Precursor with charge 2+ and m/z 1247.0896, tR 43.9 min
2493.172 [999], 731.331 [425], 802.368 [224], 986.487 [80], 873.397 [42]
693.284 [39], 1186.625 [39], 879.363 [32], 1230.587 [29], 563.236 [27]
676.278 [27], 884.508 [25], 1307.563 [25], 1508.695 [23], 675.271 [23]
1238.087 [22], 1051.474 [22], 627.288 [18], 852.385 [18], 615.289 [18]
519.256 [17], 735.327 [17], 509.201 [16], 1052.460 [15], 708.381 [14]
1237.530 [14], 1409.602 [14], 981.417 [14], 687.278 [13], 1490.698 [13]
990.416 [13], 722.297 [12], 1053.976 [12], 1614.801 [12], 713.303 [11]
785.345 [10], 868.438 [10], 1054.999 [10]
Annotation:
y5	519.256
y7 +PD	731.331
y8 +A	802.368
y9 +A	873.397
y10 +L	986.487
y17	1614.801
b8	693.284
b9 +W	879.363
b14	1307.563
y8-17	785.345
b8-18	675.271
precursor-18^2	1238.087
precursor	2493.172
Top candidate: AASSASSMWTANAATVLAAPDTADGR (fairly confident, 90%)
Modifications: none; Calculated mass: 2492.1602 Da; Matched intensity: 81%; Bonds covered: 8 of 25; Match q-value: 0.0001; Protein: N-succinylarginine dihydrolase 1 (astB1, Q9AAL4); Position in protein: 98-123; Species: Caulobacter vibrioides; Order not shown by the fragments: A1-M8, T10-A14, T15-V16, P20-D21, T22-R26

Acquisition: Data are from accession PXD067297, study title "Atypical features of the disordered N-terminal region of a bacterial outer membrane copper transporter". The sample was taken from Caulobacter vibrioides NA1000. The sample: strain: NA1000; medium: PYE. Proteolysis was carried out with trypsin. Measurements were performed with timsTOF Pro as the instrument.